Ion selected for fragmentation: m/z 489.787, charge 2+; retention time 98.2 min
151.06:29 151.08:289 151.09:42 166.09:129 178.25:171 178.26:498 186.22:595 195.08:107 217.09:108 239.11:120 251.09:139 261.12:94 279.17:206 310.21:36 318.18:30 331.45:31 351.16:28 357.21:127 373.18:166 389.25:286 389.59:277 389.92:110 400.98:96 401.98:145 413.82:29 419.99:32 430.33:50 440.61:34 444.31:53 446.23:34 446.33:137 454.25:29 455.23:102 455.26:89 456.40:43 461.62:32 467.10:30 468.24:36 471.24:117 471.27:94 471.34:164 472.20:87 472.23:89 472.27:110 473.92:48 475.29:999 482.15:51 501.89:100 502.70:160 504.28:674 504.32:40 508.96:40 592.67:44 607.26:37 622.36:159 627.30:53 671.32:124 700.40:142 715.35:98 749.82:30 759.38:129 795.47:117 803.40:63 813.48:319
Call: AALTFPVLF
Match confidence: 99%
Modified residues: none | Elemental formula: C50H75N9O11 | Calculated mass: 977.5586 Da | Explained intensity: 34% | Cleavages seen: 4 of 8 | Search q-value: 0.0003 | Taxon: Homo sapiens
Peak assignments: 166.09 (y1), 279.17 (y2), 310.21 (internal PVL), 357.21 (b4), 475.29 (y4), 504.28 (b5), 622.36 (y5), 700.40 (b7), 795.47 (b8-H2O), 813.48 (b8)

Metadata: Source species: Homo sapiens. Experimental condition: material: brain tumor tissue; clinical group: medulloblastoma; extract: HLA class I immunoprecipitation (W6/32). The peptides were analyzed without enzymatic digestion. Mass spectrometer: Orbitrap Fusion Lumos. Fragmentation method: CID.